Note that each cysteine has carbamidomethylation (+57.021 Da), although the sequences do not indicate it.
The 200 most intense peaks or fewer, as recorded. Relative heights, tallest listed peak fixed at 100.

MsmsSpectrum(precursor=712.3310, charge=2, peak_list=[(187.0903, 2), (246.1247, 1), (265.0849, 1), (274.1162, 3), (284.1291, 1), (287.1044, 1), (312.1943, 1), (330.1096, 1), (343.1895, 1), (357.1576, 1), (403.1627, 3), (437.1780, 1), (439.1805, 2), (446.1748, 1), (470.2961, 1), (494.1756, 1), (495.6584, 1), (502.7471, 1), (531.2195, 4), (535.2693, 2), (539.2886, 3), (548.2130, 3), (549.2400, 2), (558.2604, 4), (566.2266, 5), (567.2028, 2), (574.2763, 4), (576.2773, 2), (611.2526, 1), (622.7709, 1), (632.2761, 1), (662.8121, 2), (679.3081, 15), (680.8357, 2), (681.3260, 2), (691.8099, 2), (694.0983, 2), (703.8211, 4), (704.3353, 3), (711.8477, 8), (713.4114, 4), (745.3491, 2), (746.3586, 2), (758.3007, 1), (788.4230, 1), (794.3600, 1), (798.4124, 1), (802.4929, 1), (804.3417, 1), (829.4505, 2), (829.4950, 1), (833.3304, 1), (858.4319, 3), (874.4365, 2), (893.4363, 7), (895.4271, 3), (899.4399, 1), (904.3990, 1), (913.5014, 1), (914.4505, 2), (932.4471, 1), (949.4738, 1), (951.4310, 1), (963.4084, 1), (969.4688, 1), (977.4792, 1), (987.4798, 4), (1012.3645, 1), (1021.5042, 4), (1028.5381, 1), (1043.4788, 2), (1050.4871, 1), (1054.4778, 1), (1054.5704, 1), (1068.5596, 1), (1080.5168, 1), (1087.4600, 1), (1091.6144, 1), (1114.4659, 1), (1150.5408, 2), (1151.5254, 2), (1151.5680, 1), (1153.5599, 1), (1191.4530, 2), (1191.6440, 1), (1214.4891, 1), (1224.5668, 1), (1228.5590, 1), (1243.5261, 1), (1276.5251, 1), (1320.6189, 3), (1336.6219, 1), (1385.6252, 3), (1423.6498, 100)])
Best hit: SWEQK[+86.0368]LEDM[+15.9949]R
How sure: highly likely, 90%
Modified residues: hydroxyisobutyrylation on K5 and oxidation on M9
Monoisotopic mass: 1422.6449 Da
Intensity explained: 59%
Bond coverage: 7 of 9
From protein: Hsp90 co-chaperone Cdc37 (Cdc37, Q61081)
Location: 98-107
Observed mass: 1422.647 Da
Residues whose order the peaks leave open: D8-R10
Assigned peaks:
246.1247,a2
274.1162,b2
403.1627,b3
437.1780,y3
502.7471,y7-17^2
531.2195,b4
548.2130,y4-18
566.2266,y4
679.3081,y5
703.8211,precursor-17^2
745.3491,b5
858.4319,b6
893.4363,y6
969.4688,b7-18
987.4798,b7
1021.5042,y7
1150.5408,y8
1336.6219,y9
1423.6498,precursor

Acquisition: Species of origin: Mus musculus. Kidney tissue ground in liquid nitrogen and lysed in 8 M urea with deacetylase inhibitors (NAM, TSA). Proteins reduced with DTT, alkylated with iodoacetamide and digested with trypsin. Lactyl-lysine peptides enriched, analysed by LC-MS/MS on a timsTOF Pro. Sample details: material: kidney. The peptides come from proteins digested with trypsin. Instrument: timsTOF Pro. Charge deconvolution was applied to those fragments whose charge was readable.